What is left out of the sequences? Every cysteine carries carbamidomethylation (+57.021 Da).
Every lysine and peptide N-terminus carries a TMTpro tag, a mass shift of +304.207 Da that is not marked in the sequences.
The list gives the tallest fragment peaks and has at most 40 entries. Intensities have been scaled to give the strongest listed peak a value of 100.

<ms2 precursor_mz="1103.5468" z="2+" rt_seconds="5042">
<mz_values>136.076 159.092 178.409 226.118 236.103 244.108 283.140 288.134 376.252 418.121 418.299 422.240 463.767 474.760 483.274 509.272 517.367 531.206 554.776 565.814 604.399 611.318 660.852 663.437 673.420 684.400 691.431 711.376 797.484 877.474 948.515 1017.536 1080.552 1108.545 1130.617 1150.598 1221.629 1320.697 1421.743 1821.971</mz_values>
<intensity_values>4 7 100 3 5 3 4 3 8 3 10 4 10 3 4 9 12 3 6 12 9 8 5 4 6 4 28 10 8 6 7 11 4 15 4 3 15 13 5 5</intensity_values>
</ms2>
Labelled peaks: 691.431 -> b4, 1221.629 -> b8, 1108.545 -> b7, 1320.697 -> b9, 517.367 -> b2, 418.299 -> b1, 604.399 -> b3, 948.515 -> b6, 159.092 -> imm(W), 673.420 -> b4-18, 1421.743 -> b10, 1080.552 -> a7, 136.076 -> imm(Y), 663.437 -> a4, 418.121 -> internal PCC, 531.206 -> internal PCCI
Plausible peptides:
1) LVSSPCCIVTSTYGWTA | 99%
Mods: only the fixed ones | Chemical formula: C91[13C]7H153N21[15N]2O30S2 | Monoisotopic mass: 2205.0771 Da | Error: +0.9 ppm | Explained intensity: 38% | Cleavages seen: 9 of 16 | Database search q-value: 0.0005

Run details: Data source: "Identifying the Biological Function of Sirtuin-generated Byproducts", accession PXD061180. Origin (species): Homo sapiens. Sample details: strain: HCT116; material: cell lysate; extract: soluble fraction after 48-58 °C heat gradient; multiplexed treatments: water control, O-acetyl-ADP-ribose, ADP-ribose, nicotinamide, NAD, AMP (1 mM each). Peptides were generated by digestion with trypsin. Acquisition: HCD on Orbitrap Fusion Lumos.